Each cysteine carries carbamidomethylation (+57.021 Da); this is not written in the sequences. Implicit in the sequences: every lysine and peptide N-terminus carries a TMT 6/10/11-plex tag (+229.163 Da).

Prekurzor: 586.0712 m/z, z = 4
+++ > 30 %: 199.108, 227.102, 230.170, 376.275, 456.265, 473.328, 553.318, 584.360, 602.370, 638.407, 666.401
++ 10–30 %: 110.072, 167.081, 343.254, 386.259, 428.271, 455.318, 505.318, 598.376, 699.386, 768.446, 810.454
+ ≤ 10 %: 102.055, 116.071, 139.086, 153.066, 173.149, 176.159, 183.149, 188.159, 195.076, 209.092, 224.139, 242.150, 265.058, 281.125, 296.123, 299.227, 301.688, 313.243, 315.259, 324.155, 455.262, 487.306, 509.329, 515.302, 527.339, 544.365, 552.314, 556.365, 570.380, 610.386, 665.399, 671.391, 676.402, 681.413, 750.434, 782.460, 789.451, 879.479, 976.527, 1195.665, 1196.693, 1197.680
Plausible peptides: {"PEPIPEPKEPS(+79.97)PEK": "99%"}
Molecular formula: C95[13C]12H173N19[15N]3O33P
Calculated mass: 2340.2587 Da
Precursor mass error: -1.3 ppm
Matched intensity: 69%
Bonds covered: 6 of 13
Protein: Serine/arginine repetitive matrix protein 1 (SRRM1, Q8IYB3)
Location: 250-263
Protein's organism: Homo sapiens
Fragment ions:
ion	m/z
b2+	456.265
intact tag	230.170
b3+	553.318
b4+	666.401
y1+	376.275
internal EP	227.102
y3+	602.370
internal EP-CO	199.108
y3-H2O+	584.360
a4+	638.407
y5-H3PO4+	768.446
internal PK	455.318
a2+	428.271
y2+	505.318
internal PEPKE	810.454
y8-H3PO4++	676.402
y2-H2O+	487.306
internal PS(+79.97)	265.058
immonium E	102.055
y4-H3PO4+	671.391
internal EP-H2O	209.092
internal PEPK	681.413
y10-H3PO4++	789.451
y3++	301.688
b8-NH3++	665.399
a1+	299.227
internal PEP	324.155

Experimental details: Sample organism: Homo sapiens. Conditions of this sample: strain: MCF-7; material: cells; mixed conditions: estrogen; estrogen plus rapamycin. Which instrument? Q Exactive.